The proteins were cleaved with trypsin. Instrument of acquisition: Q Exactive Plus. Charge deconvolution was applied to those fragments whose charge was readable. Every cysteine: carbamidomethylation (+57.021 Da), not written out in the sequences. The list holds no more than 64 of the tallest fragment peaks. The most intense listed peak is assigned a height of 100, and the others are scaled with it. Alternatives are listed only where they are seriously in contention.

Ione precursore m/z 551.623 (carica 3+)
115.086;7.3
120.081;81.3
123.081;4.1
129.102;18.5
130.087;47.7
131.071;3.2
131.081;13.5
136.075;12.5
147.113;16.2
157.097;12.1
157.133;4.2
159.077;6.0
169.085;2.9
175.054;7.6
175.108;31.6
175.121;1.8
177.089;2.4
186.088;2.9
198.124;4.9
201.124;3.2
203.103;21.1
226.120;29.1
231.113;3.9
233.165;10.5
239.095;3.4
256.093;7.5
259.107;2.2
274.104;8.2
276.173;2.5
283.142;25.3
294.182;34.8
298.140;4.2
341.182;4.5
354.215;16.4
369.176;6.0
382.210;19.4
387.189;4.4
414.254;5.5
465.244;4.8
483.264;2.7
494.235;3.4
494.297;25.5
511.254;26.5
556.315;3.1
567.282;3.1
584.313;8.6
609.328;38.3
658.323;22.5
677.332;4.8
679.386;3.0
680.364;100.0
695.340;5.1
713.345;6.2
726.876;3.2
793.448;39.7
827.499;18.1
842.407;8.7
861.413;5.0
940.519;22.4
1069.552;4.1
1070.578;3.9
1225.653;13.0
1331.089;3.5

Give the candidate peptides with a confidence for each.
{"TTPQGVEFLAN(deam)SLFK": 0.99}

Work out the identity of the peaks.
680.364 -> y6 | 120.081 -> Imm-F | 130.087 -> y1-NH3 | 793.448 -> y7 | 609.328 -> y5 | 294.182 -> y2 | 175.108 -> a2 | 226.120 -> internal PQ | 511.254 -> internal PQGVE | 494.297 -> y4 | 283.142 -> internal PQG | 658.323 -> internal PQGVEF | 940.519 -> y8 | 203.103 -> b2 | 382.210 -> internal PQGV | 129.102 -> y1-H2O | 147.113 -> y1 | 1225.653 -> y11 | 157.097 -> internal GV | 842.407 -> b8-H2O | 584.313 -> b6 | 274.104 -> internal AN(deam)S | 256.093 -> internal AN(deam)S-H2O | 713.345 -> b7 | 695.340 -> b7-H2O | 198.124 -> internal PQ-CO | 387.189 -> internal LAN(deam)S | 1069.552 -> y9 | 201.124 -> internal SL | 556.315 -> a6 | 567.282 -> b6-NH3 | 186.088 -> internal QG | 276.173 -> y2-H2O

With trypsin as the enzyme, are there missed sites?
None were missed.